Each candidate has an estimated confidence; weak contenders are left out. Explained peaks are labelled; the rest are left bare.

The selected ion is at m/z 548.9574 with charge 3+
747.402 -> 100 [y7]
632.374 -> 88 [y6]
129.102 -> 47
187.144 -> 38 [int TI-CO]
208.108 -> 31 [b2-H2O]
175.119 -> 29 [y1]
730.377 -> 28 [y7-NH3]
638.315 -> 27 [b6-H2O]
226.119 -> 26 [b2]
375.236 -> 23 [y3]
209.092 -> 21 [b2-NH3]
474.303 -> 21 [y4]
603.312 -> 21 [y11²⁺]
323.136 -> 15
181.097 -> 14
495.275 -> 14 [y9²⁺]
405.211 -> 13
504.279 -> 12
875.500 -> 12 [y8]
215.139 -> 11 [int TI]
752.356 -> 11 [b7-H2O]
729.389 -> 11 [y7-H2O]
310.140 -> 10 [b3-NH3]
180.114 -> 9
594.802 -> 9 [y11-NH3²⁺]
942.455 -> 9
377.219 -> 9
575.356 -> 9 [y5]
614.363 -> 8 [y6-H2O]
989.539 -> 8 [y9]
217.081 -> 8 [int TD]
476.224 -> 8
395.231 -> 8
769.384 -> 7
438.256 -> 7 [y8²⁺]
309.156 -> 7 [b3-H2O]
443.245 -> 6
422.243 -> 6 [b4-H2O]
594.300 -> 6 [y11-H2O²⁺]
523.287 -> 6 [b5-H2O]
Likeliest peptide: QPTITDNKDGTVTVR (prob. 0.99)
PTMs: none; Matched intensity: 79%; Protein match: Filamin-A (FLNA, P21333); Protein positions: 1817-1831; Order taken from the database: Q1-P2, T3-I4, T5-D6, T13-V14

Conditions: The sample was prepared from Homo sapiens. Experimental condition: strain: HCA2-hTert; material: primary fibroblasts; genotype: ATG5 knockout; treatment: heavy SILAC labeling (13C6 Arg, 13C6 Lys); time: 0 days of labeling; medium: SILAC MEM with 15% dialyzed FBS; setting: confluent quiescent culture. For these spectra the fragmentation method was HCD.